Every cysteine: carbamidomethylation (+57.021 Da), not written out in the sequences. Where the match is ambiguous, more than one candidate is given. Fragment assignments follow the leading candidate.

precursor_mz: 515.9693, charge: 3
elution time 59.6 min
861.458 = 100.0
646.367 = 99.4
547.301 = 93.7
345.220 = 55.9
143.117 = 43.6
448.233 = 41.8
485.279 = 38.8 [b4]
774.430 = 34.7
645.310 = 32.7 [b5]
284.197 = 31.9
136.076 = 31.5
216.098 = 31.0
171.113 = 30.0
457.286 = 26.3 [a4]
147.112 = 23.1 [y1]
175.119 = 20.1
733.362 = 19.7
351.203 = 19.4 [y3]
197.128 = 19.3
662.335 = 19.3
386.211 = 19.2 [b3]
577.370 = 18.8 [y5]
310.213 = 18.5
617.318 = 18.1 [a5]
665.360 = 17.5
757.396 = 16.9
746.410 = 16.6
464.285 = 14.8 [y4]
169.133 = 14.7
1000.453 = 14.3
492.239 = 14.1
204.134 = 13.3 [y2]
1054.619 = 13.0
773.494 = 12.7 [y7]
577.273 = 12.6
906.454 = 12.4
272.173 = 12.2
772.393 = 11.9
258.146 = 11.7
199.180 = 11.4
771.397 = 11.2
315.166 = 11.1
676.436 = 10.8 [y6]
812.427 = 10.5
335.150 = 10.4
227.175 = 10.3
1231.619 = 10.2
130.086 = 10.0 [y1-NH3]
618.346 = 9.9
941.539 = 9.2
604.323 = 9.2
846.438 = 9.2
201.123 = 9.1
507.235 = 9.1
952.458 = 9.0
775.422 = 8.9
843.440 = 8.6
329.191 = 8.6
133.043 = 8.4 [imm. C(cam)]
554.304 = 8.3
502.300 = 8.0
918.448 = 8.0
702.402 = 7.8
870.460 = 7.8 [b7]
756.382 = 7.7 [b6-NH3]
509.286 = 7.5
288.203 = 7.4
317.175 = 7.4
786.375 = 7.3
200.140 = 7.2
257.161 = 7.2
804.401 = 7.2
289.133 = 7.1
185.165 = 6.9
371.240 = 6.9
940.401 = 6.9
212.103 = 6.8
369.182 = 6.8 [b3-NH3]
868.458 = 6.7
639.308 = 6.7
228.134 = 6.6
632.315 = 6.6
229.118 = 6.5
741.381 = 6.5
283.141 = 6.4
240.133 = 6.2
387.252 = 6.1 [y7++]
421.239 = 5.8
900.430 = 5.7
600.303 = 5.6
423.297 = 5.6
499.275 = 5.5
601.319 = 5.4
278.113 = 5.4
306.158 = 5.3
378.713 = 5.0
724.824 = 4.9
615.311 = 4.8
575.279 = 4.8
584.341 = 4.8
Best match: RTQVCKPVIIFGK (99%)
Calculated mass: 1544.8861 Da
Precursor mass error: -0.0 ppm
Explained intensity: 19%
Cleavages seen: 10 of 12
Neutral mass: 1544.886 Da
Probably mixed in: GISQVVLCR, charge 2, m/z 516.29; its peaks: b2 171.113, y1 175.119, b3 258.146, y2 335.150, y3 448.233, y4 547.301, b6 584.341, y5 646.367, y6 774.430, y7 861.458

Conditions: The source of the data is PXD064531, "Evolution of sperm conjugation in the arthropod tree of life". Conditions of this sample: organism: Cuerna striata; material: spermatostyles (pooled from several males); extract: SDS-PAGE gel slice, in-gel tryptic digest; fraction: gel slice 4. Digest: trypsin. Mass spectrometer used: Orbitrap Fusion Lumos.